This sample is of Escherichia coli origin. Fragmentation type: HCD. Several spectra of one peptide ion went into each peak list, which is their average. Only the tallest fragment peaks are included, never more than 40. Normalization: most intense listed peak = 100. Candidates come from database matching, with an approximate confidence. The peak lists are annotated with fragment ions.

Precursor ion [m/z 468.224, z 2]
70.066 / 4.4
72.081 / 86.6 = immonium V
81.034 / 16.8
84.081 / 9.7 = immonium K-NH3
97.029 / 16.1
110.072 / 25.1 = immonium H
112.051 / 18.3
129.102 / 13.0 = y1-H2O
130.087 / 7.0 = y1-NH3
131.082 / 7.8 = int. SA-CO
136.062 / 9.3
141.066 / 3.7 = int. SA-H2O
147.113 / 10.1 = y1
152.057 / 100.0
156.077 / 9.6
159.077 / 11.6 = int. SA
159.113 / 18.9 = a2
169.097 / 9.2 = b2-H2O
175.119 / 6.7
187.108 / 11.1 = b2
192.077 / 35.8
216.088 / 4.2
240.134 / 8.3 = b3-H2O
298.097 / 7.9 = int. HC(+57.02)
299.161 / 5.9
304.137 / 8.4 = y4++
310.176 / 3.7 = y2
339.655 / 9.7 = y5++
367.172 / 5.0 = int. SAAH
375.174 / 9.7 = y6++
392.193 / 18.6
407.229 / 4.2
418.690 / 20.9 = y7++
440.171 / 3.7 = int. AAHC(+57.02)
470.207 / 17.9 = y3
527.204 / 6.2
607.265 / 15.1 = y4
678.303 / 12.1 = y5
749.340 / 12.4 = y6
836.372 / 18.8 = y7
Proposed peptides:
1. VSAAHC(+57.02)YK	99%
Mods: carbamidomethylation on C6
Explained intensity: 59%
Bonds covered: 7 of 7
Order taken from the database: none